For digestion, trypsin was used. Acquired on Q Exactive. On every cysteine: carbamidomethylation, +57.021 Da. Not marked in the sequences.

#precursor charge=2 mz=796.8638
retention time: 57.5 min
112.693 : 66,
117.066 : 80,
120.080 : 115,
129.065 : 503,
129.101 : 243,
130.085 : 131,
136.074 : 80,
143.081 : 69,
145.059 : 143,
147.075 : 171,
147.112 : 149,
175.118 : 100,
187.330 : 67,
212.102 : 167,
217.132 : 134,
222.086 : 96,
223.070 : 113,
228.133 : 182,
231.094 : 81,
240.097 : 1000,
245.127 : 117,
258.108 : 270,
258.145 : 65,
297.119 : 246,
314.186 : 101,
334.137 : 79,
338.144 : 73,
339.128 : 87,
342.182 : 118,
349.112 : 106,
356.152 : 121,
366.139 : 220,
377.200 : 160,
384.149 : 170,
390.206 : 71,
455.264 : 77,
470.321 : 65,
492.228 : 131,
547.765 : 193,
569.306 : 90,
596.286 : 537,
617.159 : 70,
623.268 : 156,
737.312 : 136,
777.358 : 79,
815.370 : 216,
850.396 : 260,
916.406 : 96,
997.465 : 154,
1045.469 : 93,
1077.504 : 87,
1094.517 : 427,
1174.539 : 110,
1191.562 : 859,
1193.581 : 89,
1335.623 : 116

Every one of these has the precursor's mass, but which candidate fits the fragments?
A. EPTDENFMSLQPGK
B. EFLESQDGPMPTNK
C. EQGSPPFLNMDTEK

(C)
b and y ions with a match: 1 for A, 2 for B and 13 for C.

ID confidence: 0.99
Fragment matches: int(GS-28) (117.066) | immonium F (120.080) | y1-18 (129.101) | y1-17 (130.085) | int(GS) (145.059) | y1 (147.112) | int(PF-28) (217.132) | int(LN) (228.133) | b2-18 (240.097) | int(PF) (245.127) | b2 (258.108) | y2-18 (258.145) | b3-18 (297.119) | int(PPF) (342.182) | y3 (377.200) | b4-18 (384.149) | int(PPFL) (455.264) | y4 (492.228) | y9^2 (547.765) | int(PPFLN) (569.306) | y10^2 (596.286) | y5 (623.268) | y6 (737.312) | y7 (850.396) | y8 (997.465) | y9 (1094.517) | y10-17 (1174.539) | y10 (1191.562) | y12 (1335.623)